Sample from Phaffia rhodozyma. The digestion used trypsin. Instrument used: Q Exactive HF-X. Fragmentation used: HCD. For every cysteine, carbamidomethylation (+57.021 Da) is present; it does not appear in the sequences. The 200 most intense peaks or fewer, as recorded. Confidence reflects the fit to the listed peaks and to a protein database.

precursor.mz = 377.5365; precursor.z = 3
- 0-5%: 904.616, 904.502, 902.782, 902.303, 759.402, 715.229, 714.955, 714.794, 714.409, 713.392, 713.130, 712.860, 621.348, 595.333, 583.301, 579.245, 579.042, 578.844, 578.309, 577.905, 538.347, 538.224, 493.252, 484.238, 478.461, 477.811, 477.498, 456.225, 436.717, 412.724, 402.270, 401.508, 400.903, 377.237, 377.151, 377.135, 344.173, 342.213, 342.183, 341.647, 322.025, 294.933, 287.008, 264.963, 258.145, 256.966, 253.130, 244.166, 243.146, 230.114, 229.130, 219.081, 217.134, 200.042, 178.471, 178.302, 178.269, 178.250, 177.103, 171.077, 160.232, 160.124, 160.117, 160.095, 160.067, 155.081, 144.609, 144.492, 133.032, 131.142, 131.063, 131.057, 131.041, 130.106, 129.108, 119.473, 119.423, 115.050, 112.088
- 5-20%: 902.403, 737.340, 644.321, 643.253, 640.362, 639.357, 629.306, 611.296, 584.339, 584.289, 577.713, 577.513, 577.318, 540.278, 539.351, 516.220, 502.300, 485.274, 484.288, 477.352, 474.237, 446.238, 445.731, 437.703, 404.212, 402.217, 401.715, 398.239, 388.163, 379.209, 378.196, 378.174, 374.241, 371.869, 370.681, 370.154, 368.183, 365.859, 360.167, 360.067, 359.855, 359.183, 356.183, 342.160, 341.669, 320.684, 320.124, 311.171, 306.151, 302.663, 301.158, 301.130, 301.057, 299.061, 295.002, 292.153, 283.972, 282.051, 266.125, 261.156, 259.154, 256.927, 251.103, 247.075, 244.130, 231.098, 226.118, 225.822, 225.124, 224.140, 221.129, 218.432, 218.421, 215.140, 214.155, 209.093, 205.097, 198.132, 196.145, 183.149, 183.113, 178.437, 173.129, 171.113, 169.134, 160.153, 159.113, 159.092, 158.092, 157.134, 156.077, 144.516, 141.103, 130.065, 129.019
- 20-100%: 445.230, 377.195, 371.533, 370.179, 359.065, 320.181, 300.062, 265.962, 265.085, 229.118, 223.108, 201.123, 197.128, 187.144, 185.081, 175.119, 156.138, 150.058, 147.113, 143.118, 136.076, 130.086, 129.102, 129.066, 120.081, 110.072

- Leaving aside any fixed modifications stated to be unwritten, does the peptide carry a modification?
  The answer is no.

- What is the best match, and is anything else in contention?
  QISYHQINK
Confidence: 99%

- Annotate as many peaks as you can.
  110.072 imm. H; 129.102 y(1)-H2O; 130.086 y(1)-NH3; 136.076 imm. Y; 147.113 y(1); 214.155 a(2); 224.140 b(2)-H2O; 225.124 b(2)-NH3; 243.146 y(2)-H2O; 244.130 y(2)-NH3; 261.156 y(2); 306.151 b(5)-H2O++; 311.171 b(3)-H2O; 320.181 y(5)++; 320.684 y(5)++ M+1; 370.154 internal SYH-H2O; 370.179 b(6)-H2O++; 370.681 b(6)-H2O++ M+1; 371.533 p-H2O+++; 371.869 p-H2O+++ M+1; 374.241 y(3); 379.209 internal HQI; 388.163 internal SYH; 401.715 y(6)++; 436.717 y(7)-NH3++; 445.230 y(7)++; 445.731 y(7)++ M+1; 474.237 b(4)-H2O; 484.238 b(8)-NH3++; 484.288 y(4)-H2O; 485.274 y(4)-NH3; 493.252 y(8)-NH3++; 502.300 y(4); 516.220 internal SYHQ; 611.296 b(5)-H2O; 629.306 b(5); 639.357 y(5); 640.362 y(5) M+1

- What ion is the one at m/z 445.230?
  For m/z 445.230, the assignment is y(7)++: the last 7 residues (SYHQINK), charge 2+.